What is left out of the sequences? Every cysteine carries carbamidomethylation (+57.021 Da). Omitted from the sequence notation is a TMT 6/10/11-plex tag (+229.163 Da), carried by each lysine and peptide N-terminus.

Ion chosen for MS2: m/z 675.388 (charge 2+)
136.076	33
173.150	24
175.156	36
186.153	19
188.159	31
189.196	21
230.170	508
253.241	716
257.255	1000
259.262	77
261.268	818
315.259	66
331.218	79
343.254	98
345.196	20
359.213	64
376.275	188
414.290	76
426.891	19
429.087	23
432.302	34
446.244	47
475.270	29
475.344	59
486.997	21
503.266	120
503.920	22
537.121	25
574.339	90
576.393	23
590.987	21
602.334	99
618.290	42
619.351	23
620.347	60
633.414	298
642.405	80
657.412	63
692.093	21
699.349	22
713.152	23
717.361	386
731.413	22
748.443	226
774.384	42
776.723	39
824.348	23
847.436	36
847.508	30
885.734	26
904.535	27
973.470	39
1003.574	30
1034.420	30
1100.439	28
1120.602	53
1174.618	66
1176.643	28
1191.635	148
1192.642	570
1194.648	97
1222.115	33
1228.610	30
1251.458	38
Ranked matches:
1. ESGVN(deam)GTVK (confidence 0.99)
Calculated monoisotopic mass: 1348.7604 Da
Share of listed intensity explained: 33%
Cleavages seen: 8 of 8
Stretches of unproven order: none
Interpreted peaks: whole tag at 230.170, a(1) at 331.218, b(1) at 359.213, y(1) at 376.275, b(2) at 446.244, a(3) at 475.270, y(2) at 475.344, b(3) at 503.266, a(4) at 574.339, y(3) at 576.393, b(4) at 602.334, y(4) at 633.414, b(5)-H2O at 699.349, b(5) at 717.361, y(5)-NH3 at 731.413, y(5) at 748.443, b(6) at 774.384, y(6) at 847.508, y(7) at 904.535

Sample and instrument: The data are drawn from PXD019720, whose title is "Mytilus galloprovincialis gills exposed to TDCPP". The sample was obtained from Mytilus galloprovincialis. The sample was digested using trypsin. Instrument | LTQ Orbitrap Elite.